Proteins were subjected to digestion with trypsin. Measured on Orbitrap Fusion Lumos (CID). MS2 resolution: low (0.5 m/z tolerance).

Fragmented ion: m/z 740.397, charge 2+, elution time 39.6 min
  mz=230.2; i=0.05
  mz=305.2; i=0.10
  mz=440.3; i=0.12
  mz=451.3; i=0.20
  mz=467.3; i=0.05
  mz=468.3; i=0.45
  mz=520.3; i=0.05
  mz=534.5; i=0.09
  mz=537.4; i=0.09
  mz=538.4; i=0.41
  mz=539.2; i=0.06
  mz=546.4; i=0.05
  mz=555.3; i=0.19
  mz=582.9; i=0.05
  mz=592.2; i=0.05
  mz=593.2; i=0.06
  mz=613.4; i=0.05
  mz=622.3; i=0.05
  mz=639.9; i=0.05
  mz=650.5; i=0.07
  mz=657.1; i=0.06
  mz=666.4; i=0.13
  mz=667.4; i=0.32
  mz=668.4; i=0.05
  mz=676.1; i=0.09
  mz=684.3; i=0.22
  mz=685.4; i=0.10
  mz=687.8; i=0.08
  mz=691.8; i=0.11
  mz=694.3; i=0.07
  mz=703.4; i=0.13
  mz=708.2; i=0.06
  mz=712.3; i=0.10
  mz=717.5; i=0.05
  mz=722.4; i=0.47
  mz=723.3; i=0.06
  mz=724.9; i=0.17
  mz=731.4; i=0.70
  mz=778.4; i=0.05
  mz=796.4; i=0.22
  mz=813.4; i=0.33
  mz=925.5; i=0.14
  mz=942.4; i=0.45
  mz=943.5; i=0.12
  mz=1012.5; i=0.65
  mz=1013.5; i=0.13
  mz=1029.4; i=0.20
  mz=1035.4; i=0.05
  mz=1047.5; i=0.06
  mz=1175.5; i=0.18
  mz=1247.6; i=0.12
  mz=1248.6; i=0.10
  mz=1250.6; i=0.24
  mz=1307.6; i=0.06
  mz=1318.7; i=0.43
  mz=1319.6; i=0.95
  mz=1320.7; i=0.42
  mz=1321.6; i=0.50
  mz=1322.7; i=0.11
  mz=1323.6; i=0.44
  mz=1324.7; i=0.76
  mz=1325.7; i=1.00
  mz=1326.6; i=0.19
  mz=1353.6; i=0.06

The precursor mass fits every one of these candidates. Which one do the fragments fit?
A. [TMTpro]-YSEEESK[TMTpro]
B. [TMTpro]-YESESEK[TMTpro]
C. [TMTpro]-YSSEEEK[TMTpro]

Answer A: [TMTpro]-YSEEESK[TMTpro].

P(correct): 0.99
Fragment matches: {"731.4": "p-H2O^2", "1012.5": "y6", "468.3": "b1", "942.4": "b5", "538.4": "y2", "813.4": "b4", "667.4": "y3", "796.4": "y4", "684.3": "b3", "451.3": "y1", "1029.4": "b6", "555.3": "b2", "925.5": "y5", "1013.5": "y6+i", "666.4": "b3-H2O", "943.5": "b5+i", "440.3": "a1", "685.4": "b3+i", "537.4": "b2-H2O", "650.5": "y3-NH3", "539.2": "y2+i", "668.4": "y3+i", "778.4": "y4-H2O", "520.3": "y2-H2O"}